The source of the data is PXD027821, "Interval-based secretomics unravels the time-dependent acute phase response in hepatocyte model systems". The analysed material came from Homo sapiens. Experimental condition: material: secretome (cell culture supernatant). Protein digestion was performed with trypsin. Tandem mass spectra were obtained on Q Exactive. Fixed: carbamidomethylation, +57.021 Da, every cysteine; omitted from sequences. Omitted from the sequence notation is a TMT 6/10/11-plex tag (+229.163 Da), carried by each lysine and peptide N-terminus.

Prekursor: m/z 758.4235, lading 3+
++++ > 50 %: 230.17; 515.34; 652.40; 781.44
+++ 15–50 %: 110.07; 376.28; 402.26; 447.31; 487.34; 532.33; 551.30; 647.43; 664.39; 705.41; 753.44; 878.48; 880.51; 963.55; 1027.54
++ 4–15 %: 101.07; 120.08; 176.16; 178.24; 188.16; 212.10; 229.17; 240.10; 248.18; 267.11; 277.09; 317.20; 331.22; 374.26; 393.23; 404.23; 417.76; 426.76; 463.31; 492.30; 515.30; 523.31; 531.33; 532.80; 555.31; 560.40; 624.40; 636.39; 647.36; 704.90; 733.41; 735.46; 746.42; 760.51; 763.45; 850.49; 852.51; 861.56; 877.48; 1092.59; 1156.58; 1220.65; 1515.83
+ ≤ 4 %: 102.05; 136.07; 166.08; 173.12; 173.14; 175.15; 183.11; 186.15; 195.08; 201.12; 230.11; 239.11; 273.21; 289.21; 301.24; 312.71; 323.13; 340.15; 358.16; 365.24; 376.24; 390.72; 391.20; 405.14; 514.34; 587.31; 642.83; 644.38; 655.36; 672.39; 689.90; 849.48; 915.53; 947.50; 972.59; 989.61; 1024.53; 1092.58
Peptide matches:
#1 TAIHEVM[Oxidation]EQQTISIAK 99%
PTMs: oxidation on M7 | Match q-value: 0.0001 | Order not fixed by the main ion series: none
Identified fragments: y1 = 376.28 | y2 = 447.31 | y3 = 560.40 | y4 = 647.43 | y5 = 760.51 | y6 = 861.56 | y7 = 989.61 | b1 = 331.22 | b2 = 402.26 | b3 = 515.34 | b4 = 652.40 | b5 = 781.44 | b6 = 880.51 | b7 = 1027.54 | b8 = 1156.58 | b9(2+) = 642.83 | y7-17 = 972.59 | b7-64 = 963.55 | b8-64 = 1092.59 | b9-64 = 1220.65 | a2 = 374.26 | a3 = 487.34 | a4 = 624.40 | a5 = 753.44 | a6 = 852.51 | IS internal = 201.12 | QT-18 internal = 212.10 | QT internal = 230.11 | HE-28 internal = 239.11 | HE internal = 267.11 | M[Oxidation]E internal = 277.09 | M[Oxidation]EQ internal = 405.14 | imm H = 110.07 | intact tag = 230.17